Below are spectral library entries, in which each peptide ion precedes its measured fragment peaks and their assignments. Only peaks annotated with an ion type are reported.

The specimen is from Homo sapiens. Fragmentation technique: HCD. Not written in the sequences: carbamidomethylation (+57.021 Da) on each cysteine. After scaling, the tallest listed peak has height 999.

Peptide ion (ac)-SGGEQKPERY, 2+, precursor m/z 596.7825
101.071: 34 (imm(Q))
102.055: 71 (a1)
115.050: 27 (internal GG)
130.050: 48 (b1)
136.075: 24 (imm(Y))
169.060: 127 (b2-H2O)
187.071: 107 (b2)
216.098: 22 (a3)
226.082: 37 (b3-H2O)
226.154: 71 (internal KP)
244.092: 411 (b3)
257.160: 45 (internal QK)
258.108: 40 (internal EQ)
315.129: 29 (internal GEQ)
338.181: 80 (y2)
346.689: 21 (y5^2+)
355.124: 49 (b4-H2O)
372.151: 76 (internal GGEQ)
373.135: 161 (b4)
383.201: 21 (internal PER)
402.206: 73 (y6-NH3^2+)
410.720: 35 (y6^2+)
466.235: 33 (y7-H2O^2+)
467.224: 28 (y3)
503.750: 80 (y8^2+)
523.750: 43 (y9-NH3^2+)
532.261: 242 (y9^2+)
547.250: 41 (y4-NH3)
564.276: 999 (y4)
587.774: 83 (precursor-H2O^2+)
588.271: 132 (precursor-NH3^2+)
692.371: 308 (y5)
803.407: 58 (y6-NH3)
820.429: 199 (y6)
949.475: 61 (y7)
1006.496: 55 (y8)
1063.515: 83 (y9)
Estimated probability: 0.99

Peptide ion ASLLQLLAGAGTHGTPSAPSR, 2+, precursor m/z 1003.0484
175.120: 100 (y1)
227.177: 49 (internal LL)
242.151: 165 (internal LQ)
254.151: 347 (b3-H2O)
272.161: 215 (b3)
313.189: 49 (internal LAGA)
355.235: 167 (internal LLQ)
357.250: 99 (a4)
359.205: 299 (y3)
367.236: 60 (b4-H2O)
385.246: 218 (b4)
430.242: 77 (y4)
485.311: 46 (a5)
495.294: 103 (b5-H2O)
496.281: 89 (b5-NH3)
513.307: 179 (b5)
598.298: 54 (y13^2+)
598.399: 56 (a6)
608.381: 134 (b6-H2O)
614.328: 643 (y6)
626.390: 270 (b6)
633.818: 49 (y14^2+)
690.360: 73 (y15^2+)
715.377: 74 (y7)
721.466: 80 (b7-H2O)
739.476: 133 (b7)
746.900: 104 (y16^2+)
772.398: 342 (y8)
802.415: 69 (y17-NH3^2+)
810.509: 83 (b8)
810.931: 60 (y17^2+)
909.457: 239 (y9)
994.046: 203 (precursor-H2O^2+)
1010.504: 101 (y10)
1067.530: 494 (y11)
1138.567: 227 (y12)
1177.582: 45 (y13-H2O)
1178.567: 44 (y13-NH3)
1195.588: 999 (y13)
1233.701: 53 (b13)
1266.626: 885 (y14)
1379.710: 531 (y15)
1391.772: 172 (b15)
1492.792: 227 (y16)
1620.865: 106 (y17)
Estimated probability: 0.99

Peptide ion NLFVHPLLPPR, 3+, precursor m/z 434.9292
110.072: 351 (imm(H))
120.081: 430 (imm(F))
175.120: 165 (y1)
183.150: 54 (internal PL-CO)
185.116: 49 (y3^2+)
200.140: 524 (a2)
211.145: 35 (internal PL)
233.166: 161 (internal LF-CO)
235.119: 47 (internal HP)
237.135: 221 (internal VH)
255.145: 39 (y2-NH3)
261.161: 39 (internal LF)
272.174: 206 (y2)
346.728: 132 (y6^2+)
352.199: 61 (y3-NH3)
369.226: 433 (y3)
384.204: 286 (internal FVH)
415.256: 204 (y7^2+)
482.307: 238 (y4)
538.326: 141 (y9^2+)
586.343: 50 (y10-NH3^2+)
595.393: 113 (y5)
692.446: 999 (y6)
829.499: 45 (y7)
Estimated probability: 0.99

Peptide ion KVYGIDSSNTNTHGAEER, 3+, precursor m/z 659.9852
110.072: 107 (imm(H))
136.076: 115 (imm(Y))
175.120: 193 (y1)
210.161: 105 (b2-H2O)
211.145: 81 (b2-NH3)
221.093: 58 (internal YG)
228.172: 232 (b2)
304.163: 456 (y2)
320.162: 71 (internal VYG)
349.666: 180 (y6^2+)
373.225: 81 (b3-H2O)
391.235: 116 (b3)
400.190: 84 (y7^2+)
433.204: 81 (y3)
449.205: 96 (internal YGID)
504.245: 103 (y4)
507.737: 75 (y9^2+)
533.347: 61 (a5)
561.266: 723 (y5)
561.342: 94 (b5)
608.275: 75 (y11^2+)
651.790: 285 (y12^2+)
653.982: 125 (precursor-H2O^3+)
654.310: 458 (precursor-NH3^3+)
676.372: 93 (b6)
698.325: 415 (y6)
700.792: 134 (y13-NH3^2+)
709.303: 411 (y13^2+)
757.333: 53 (y14-NH3^2+)
765.848: 145 (y14^2+)
785.352: 55 (y15-H2O^2+)
785.848: 122 (y15-NH3^2+)
794.356: 430 (y15^2+)
799.373: 220 (y7)
837.892: 75 (b16^2+)
838.394: 90 (b16^2+ M+1)
866.885: 123 (y16-H2O^2+)
867.380: 258 (y16-NH3^2+)
875.890: 999 (y16^2+)
913.416: 208 (y8)
925.425: 249 (y17^2+)
964.478: 62 (b9)
1014.464: 121 (y9)
1128.507: 104 (y10)
1215.545: 77 (y11)
1302.570: 112 (y12)
1417.608: 123 (y13)
Estimated probability: 0.99